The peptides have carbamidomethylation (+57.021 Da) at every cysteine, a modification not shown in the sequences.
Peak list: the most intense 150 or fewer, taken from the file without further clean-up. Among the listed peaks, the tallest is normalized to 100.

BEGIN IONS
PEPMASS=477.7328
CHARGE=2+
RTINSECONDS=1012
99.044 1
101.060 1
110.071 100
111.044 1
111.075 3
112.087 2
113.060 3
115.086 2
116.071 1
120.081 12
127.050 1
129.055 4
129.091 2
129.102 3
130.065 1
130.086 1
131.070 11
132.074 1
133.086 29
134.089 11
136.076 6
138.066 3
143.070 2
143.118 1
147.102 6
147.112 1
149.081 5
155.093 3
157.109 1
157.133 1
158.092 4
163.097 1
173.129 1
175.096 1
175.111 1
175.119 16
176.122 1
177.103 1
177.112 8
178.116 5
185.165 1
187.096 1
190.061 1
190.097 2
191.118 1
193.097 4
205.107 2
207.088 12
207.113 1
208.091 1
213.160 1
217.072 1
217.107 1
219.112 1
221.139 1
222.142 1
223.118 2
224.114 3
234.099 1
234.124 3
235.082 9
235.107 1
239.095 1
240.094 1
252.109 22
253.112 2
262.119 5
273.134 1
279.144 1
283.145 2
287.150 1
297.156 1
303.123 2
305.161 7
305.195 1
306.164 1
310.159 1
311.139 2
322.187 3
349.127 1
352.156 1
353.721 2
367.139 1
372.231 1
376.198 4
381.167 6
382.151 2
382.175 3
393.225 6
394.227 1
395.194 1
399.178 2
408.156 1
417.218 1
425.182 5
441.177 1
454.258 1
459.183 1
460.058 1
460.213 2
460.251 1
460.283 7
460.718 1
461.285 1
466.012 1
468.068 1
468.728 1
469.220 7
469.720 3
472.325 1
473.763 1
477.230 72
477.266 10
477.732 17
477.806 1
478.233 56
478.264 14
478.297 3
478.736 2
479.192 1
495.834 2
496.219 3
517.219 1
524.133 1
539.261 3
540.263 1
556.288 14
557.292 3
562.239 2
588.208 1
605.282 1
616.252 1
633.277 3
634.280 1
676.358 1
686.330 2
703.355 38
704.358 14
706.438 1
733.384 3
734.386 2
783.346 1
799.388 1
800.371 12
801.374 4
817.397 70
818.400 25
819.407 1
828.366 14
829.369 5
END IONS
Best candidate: HNFYAFR
Est. probability: 0.99
Modified residues: none | Precursor mass error: +0.3 ppm | Explained intensity: 56% | Bond coverage: 6 of 6 | Protein's organism: Drosophila melanogaster | Order taken from the database: none
Fragment annotation: 175.12 y1 +R | 322.19 y2 +F | 393.23 y3 +A | 556.29 y4 +Y | 703.36 y5 +F | 817.40 y6 +N | 252.11 b2 +HN | 399.18 b3 +F | 562.24 b4 +Y | 633.28 b5 +A | 157.11 y1-H2O | 158.09 y1-NH3 | 305.16 y2-NH3 | 376.20 y3-NH3 | 539.26 y4-NH3 | 686.33 y5-NH3 | 800.37 y6-NH3 | 234.10 b2-H2O | 235.08 b2-NH3 | 381.17 b3-H2O | 382.15 b3-NH3 | 616.25 b5-NH3 | 224.11 a2 | 605.28 a5 | 468.73 precursor-H2O++ | 469.22 precursor-NH3++ | 477.73 precursor++ | 191.12 int AF-CO | 207.11 int YA-CO | 219.11 int AF | 234.12 int NF-CO | 235.11 int YA | 262.12 int NF | 283.15 int FY-CO | 311.14 int FY | 382.18 int FYA | 425.18 int NFY | 496.22 int NFYA | 110.07 H immonium | 112.09 R-NH3 immonium | 120.08 F immonium | 136.08 Y immonium | 111.08 H immonium isotope | 176.12 y1 isotope | 253.11 b2 isotope | 306.16 y2-NH3 isotope | 394.23 y3 isotope | 469.72 precursor-NH3++ isotope | 540.26 y4-NH3 isotope | 557.29 y4 isotope | 634.28 b5 isotope | 704.36 y5 isotope | 801.37 y6-NH3 isotope | 818.40 y6 isotope | 819.41 y6 2nd isotope

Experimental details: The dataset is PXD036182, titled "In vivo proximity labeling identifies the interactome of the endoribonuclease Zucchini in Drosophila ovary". This one is from Drosophila melanogaster. Experimental condition: material: ovary; extract: streptavidin-enriched biotinylated peptides. Protein digestion was performed with trypsin. Mass spectrometer: Orbitrap Eclipse. Fragmentation method: HCD.